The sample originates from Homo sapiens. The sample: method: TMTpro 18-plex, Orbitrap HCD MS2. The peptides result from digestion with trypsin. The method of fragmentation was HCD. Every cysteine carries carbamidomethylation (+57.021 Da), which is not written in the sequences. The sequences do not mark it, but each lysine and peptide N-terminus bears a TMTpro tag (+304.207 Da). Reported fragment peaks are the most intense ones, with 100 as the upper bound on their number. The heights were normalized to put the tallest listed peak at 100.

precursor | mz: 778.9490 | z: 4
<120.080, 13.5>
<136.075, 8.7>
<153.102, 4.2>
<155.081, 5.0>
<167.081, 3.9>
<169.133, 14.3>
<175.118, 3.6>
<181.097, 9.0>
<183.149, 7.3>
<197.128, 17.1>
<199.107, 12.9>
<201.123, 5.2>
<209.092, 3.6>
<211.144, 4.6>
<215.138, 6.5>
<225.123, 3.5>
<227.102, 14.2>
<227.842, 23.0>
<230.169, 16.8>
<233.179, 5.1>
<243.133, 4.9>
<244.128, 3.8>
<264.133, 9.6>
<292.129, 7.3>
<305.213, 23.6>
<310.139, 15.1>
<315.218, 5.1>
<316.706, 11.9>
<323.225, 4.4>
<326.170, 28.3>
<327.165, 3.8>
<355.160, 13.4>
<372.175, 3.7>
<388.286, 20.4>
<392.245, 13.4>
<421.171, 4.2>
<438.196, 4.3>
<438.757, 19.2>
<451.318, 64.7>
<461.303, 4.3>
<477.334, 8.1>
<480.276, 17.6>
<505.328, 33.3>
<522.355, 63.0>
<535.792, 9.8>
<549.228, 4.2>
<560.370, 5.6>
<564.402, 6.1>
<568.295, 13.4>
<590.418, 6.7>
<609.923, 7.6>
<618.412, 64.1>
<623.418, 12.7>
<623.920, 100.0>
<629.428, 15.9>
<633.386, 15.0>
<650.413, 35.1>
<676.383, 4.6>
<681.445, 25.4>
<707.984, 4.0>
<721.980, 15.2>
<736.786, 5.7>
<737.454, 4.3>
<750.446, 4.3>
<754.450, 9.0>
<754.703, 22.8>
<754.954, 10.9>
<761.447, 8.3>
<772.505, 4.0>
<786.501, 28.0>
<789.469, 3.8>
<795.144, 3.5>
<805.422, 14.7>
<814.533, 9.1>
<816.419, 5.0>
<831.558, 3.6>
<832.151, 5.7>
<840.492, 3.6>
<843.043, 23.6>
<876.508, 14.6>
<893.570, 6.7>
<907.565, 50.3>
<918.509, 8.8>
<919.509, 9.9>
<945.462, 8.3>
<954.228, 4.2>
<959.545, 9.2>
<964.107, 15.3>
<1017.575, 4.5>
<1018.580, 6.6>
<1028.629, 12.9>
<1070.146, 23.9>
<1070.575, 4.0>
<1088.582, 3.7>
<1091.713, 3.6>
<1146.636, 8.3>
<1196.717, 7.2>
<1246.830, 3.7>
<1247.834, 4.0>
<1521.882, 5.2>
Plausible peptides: {"SLLPVKPVEIEIET(+79.97)PEQAK": 0.99}
Modifications: phosphorylation on T14 | Molecular formula: C120[13C]21H238N25[15N]6O43P | Precursor error: +0.5 ppm | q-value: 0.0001 | Protein match: DNA repair protein complementing XP-C cells (XPC, Q01831) | Residues whose order the peaks leave open: P4-V5, P7-V8, P15-E16
Annotation: PV-CO internal 169.13, LP-CO internal 183.15, PV internal 197.13, PE-CO internal 199.11, PE-H2O internal 209.09, LP internal 211.14, EI-CO internal 215.14, EI-H2O internal 225.12, PE internal 227.10, EI internal 243.13, whole tag 305.21, PVE internal 326.17, PEQ internal 355.16, EIE internal 372.18, b1 392.25, y5²⁺ 438.76, y1 451.32, a2 477.33, y6-H3PO4²⁺ 480.28, b2 505.33, y2 522.36, PVEIE internal 568.30, a3 590.42, b3 618.41, b6²⁺ 623.92, PVK internal 629.43, y3-NH3 633.39, y3 650.41, b8²⁺ 721.98, parent-H3PO4⁴⁺ 754.45, parent-H3PO4⁴⁺ isotope 754.70, parent-H3PO4⁴⁺ 2nd isotope 754.95, y4-H2O 761.45, b9²⁺ 786.50, b5 814.53, b10²⁺ 843.04, y5 876.51, b11²⁺ 907.57, y6-H3PO4 959.55, b12²⁺ 964.11, b13²⁺ 1028.63, b14-H3PO4²⁺ 1070.15, y7-H3PO4 1088.58, b6 1246.83, b6 isotope 1247.83